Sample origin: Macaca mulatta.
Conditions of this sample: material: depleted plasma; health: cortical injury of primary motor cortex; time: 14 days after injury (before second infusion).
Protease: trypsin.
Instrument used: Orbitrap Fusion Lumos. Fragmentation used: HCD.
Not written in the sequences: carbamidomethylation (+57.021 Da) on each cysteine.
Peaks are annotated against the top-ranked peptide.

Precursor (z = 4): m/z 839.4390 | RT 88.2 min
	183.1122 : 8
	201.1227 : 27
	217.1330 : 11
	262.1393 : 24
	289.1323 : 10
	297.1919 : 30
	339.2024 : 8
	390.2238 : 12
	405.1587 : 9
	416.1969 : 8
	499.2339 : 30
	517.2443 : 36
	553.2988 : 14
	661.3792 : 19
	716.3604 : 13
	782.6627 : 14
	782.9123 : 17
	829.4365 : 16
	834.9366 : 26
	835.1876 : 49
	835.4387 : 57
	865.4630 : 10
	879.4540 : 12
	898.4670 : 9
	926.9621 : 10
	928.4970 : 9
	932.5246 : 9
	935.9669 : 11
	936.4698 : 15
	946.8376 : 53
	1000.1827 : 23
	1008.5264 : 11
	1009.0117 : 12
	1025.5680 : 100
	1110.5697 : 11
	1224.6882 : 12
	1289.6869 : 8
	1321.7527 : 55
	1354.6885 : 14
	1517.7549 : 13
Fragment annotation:
262.1393,y(2) +DK
553.2988,y(4) +YK
716.3604,y(5) +Y
829.4365,y(6) +L
1025.5680,y(8) +PV
1224.6882,y(10) +AK
1321.7527,y(11) +P
661.3792,y(11)++
1008.5264,y(17)++
865.4630,y(22)+++
946.8376,y(24)+++ +PF
1000.1827,y(25)+++ +C
517.2443,b(4)
935.9669,b(16)++
339.2024,b(3)-H2O
499.2339,b(4)-H2O
1110.5697,b(9)-NH3
926.9621,b(16)-H2O++
201.1227,a(2)
834.9366,parent-H2O++++
835.1876,parent-NH3++++
289.1323,int KC
297.1919,int PAK
405.1587,int CPF
835.4387,parent-NH3++++ iso1
936.4698,b(16)++ iso1
Rank 1: EVKCPFPLRPDNGFVNYPAKPVLYYKDK - 90%
Mods: only the fixed ones
Protein match: Beta-2-glycoprotein 1 (EGK_08894, G7NJA8)
Stretches of unproven order: E1-K3, P5-F6, P7-D11, N12-N16, A19-K20, P21-V22, Y25-K26, D27-K28